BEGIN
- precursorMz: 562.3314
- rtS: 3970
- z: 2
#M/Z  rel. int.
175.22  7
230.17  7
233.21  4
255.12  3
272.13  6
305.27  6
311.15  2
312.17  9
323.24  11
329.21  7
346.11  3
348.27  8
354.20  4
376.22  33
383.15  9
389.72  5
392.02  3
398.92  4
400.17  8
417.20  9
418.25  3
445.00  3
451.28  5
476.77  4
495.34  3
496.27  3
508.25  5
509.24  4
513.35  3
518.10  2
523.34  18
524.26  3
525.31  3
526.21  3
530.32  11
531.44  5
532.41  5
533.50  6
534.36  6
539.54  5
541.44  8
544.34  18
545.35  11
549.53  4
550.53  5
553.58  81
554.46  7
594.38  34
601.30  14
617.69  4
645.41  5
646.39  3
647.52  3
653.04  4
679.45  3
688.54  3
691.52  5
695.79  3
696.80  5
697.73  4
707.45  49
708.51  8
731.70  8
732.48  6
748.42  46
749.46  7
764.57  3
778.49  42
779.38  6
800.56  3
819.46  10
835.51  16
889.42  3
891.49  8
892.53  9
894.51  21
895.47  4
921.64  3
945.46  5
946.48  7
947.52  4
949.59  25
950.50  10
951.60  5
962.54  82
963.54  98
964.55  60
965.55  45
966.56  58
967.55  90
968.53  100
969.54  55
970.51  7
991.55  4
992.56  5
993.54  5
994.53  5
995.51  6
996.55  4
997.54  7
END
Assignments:
175.22 → y1
346.11 → y3
417.20 → y4
530.32 → y5
601.30 → y6
748.42 → y7
376.22 → b1
523.34 → b2
594.38 → b3
707.45 → b4
778.49 → b5
835.51 → b6
949.59 → b7
272.13 → y2-NH3
329.21 → y3-NH3
400.17 → y4-NH3
348.27 → a1
495.34 → a2
553.58 → precursor-H2O++
418.25 → y4 M+1
524.26 → b2 M+1
531.44 → y5 M+1
708.51 → b4 M+1
749.46 → y7 M+1
779.38 → b5 M+1
950.50 → b7 M+1
Matches:
* (tmtpro)-AFALAGNR | firm, 99%
Modified residues: a TMTpro tag on the N-terminus | Precursor mass error: +1.1 ppm | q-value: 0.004

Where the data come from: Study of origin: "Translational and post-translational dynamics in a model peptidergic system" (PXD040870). The sample was sourced from Rattus norvegicus. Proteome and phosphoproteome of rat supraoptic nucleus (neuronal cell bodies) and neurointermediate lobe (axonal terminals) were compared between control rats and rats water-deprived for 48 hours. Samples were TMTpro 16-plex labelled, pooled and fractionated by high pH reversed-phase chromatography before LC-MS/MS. The sample: strain: Sprague Dawley; material: supraoptic nucleus (neuronal cell bodies); group: treatments mixed within TMT plex: control and 48 h water deprivation; fraction: 12. Proteolysis was carried out with trypsin. MS/MS on Orbitrap Fusion Lumos, fragmentation by CID. Low-resolution MS/MS; allow 0.5 m/z on fragment masses.